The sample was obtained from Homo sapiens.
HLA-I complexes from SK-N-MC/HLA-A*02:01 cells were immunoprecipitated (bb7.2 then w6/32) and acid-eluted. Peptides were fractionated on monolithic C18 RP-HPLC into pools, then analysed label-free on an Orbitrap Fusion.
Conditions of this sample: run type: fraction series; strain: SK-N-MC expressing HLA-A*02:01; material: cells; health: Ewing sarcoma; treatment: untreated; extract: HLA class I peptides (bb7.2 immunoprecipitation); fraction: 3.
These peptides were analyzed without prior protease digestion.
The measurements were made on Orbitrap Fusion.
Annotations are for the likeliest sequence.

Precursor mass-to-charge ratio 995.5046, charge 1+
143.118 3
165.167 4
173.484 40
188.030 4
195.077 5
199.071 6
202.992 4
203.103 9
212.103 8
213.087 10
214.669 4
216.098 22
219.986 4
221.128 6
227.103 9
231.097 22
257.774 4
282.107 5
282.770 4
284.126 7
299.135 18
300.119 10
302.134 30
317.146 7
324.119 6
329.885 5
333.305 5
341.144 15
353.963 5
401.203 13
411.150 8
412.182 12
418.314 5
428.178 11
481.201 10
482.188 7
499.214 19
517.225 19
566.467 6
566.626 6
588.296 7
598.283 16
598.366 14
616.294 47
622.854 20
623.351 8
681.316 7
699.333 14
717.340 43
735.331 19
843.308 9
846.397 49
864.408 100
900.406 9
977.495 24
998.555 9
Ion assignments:
* 216.10 = b2 +SQ
* 317.15 = b3 +T
* 517.23 = b5 +EA
* 616.29 = b6 +V
* 717.34 = b7 +T
* 864.41 = b8 +F
* 428.18 = b4-18
* 499.21 = b5-18
* 598.28 = b6-18
* 699.33 = b7-18
* 846.40 = b8-18
* 588.30 = a6
* 977.50 = prec-18
* 203.10 = internal-TE-28
* 213.09 = internal-TE-18
* 231.10 = internal-TE
* 284.13 = internal-TEA-18
* 302.13 = internal-TEA
* 401.20 = internal-TEAV
Candidate: SQTEAVTFL
Probability: 99%
Chemical formula: C44H70N10O16 | Precursor mass error: +0.2 ppm | Bond coverage: 6 of 8 | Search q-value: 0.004 | Source protein: Polymerase delta-interacting protein 2 (POLDIP2, Q9Y2S7) | Protein positions: 150-158 | Species: Homo sapiens | Stretches of unproven order: S1-Q2, E4-A5